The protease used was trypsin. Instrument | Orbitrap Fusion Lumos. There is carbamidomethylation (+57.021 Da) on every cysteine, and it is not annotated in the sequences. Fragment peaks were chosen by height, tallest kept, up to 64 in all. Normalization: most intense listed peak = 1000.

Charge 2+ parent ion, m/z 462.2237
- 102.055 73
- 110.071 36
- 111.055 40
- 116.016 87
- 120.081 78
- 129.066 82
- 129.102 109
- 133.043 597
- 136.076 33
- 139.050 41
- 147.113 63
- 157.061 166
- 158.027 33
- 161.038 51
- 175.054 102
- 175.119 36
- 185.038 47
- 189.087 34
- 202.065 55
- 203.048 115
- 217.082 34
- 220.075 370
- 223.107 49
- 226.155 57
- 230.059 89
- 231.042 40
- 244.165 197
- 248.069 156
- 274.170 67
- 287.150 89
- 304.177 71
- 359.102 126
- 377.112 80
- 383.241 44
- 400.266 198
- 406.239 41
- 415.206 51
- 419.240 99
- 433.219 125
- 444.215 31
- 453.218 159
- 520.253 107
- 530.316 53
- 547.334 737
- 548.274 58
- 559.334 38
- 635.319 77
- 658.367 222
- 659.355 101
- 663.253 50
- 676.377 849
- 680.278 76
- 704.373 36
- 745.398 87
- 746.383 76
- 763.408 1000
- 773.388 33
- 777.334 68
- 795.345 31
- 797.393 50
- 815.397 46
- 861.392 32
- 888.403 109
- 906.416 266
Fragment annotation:
  120.081 imm(F)
  129.102 y1-H2O
  133.043 a1
  147.113 y1
  189.087 internal-TD-CO
  217.082 internal-TD
  226.155 y2-H2O
  244.165 y2
  274.170 y4++
  304.177 internal-RF
  359.102 b3-H2O
  377.112 b3
  453.218 precursor-H2O++
  520.253 internal-TDRF
  547.334 y4
  663.253 b5-NH3
  680.278 b5
  745.398 y6-H2O
  746.383 y6-NH3
  763.408 y6
  777.334 b6
Best candidate: CTDRFPK
Confidence: 40%
Alternative assignments: something else [60%]
Measured neutral mass: 922.433 Da